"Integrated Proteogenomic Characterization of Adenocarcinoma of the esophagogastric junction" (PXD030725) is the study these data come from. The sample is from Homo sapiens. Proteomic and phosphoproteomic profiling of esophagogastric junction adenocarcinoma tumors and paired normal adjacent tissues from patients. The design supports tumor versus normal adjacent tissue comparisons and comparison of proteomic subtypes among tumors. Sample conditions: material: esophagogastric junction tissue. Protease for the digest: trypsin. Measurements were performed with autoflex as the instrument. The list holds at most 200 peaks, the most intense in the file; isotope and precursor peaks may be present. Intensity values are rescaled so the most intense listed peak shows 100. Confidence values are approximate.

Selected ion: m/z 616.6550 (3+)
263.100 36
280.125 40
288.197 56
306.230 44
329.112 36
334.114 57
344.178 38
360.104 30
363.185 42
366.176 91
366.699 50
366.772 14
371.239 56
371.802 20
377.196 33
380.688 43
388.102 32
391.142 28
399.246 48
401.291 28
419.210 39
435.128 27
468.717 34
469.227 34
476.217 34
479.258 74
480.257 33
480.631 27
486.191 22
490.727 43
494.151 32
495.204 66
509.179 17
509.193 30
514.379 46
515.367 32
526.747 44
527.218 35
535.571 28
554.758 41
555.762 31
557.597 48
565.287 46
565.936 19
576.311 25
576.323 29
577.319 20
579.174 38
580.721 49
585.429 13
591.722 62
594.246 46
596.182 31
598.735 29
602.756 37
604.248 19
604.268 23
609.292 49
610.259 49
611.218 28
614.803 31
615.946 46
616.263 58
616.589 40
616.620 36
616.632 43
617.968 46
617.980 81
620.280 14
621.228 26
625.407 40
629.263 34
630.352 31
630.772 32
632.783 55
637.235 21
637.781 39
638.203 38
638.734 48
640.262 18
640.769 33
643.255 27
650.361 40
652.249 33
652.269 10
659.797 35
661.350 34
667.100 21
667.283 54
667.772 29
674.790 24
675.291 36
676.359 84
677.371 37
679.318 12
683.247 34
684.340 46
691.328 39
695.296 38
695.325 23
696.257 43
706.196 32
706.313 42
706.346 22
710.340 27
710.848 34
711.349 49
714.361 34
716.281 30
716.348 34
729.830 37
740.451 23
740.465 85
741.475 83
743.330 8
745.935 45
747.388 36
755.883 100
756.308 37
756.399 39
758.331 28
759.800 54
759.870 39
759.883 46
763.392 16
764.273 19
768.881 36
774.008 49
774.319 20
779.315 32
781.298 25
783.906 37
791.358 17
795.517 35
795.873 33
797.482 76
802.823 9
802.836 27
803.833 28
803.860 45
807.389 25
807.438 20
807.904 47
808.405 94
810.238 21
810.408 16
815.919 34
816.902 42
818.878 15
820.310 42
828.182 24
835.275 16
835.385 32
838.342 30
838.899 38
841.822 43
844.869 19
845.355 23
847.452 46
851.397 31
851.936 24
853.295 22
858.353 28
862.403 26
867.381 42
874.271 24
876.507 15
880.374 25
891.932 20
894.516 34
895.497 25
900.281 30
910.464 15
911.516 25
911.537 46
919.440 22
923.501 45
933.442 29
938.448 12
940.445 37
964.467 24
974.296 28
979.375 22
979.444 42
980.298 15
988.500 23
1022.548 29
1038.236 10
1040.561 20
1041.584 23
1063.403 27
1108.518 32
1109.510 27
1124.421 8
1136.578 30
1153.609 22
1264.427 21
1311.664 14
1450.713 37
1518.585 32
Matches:
1. N(deam)LHIPTMENGPELILR: probable, 95%
Modifications: deamidation on N1
Formula: C81H134N22O25S
Precursor mass error: -9.7 ppm
Cleavages seen: 10 of 15
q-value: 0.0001
Source protein: Branched-chain-amino-acid aminotransferase, mitochondrial (BCAT2, O15382)
Position in protein: 356-371
Order taken from the database: N1-H3, P11-E12, I14-R16
Fragment ions:
b3: 366.176
y7^2: 399.246
y3: 401.291
b8^2: 469.227
b4: 479.258
b4 iso1: 480.257
y4: 514.379
b10^2: 554.758
b5: 576.311
y5-H2O: 625.407
y12-H2O^2: 676.359
b6: 677.371
y6: 740.465
y7: 797.482
b7: 808.405
y8-NH3: 894.516
y8: 911.537
b8-H2O: 919.440
y9-H2O: 1022.548
y9: 1040.561
b10: 1108.518
y10-H2O: 1153.609